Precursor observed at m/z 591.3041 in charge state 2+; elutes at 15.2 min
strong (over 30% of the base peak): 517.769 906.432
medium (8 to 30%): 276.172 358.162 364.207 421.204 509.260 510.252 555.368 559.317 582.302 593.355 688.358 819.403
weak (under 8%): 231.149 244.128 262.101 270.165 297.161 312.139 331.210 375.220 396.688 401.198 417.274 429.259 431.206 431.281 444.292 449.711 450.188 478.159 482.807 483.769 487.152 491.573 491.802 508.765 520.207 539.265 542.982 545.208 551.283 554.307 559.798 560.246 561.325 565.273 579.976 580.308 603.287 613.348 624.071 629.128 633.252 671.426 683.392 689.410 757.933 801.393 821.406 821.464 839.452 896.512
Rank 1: FKSMEEVVGR - 99%
Mods: none
Elemental formula: C51H84N14O16S
Theoretical neutral mass: 1180.5910 Da
Explained intensity: 52%
Backbone bonds with an ion: 6 of 9
Observed mass: 1180.594 Da
Fragment matches: 331.210 is y3, 559.317 is y5, 688.358 is y6, 819.403 is y7, 906.432 is y8, 517.769 is y9++, 276.172 is b2, 801.393 is y7-H2O, 401.198 is y7-H2O++, 508.765 is y9-H2O++, 509.260 is y9-NH3++, 582.302 is p-H2O++, 358.162 is internal-EEV

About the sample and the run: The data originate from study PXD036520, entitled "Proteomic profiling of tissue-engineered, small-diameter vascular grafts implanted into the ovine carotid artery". The specimen is from Ovis aries. The protein sample was treated with trypsin for digestion. Instrument | timsTOF Pro.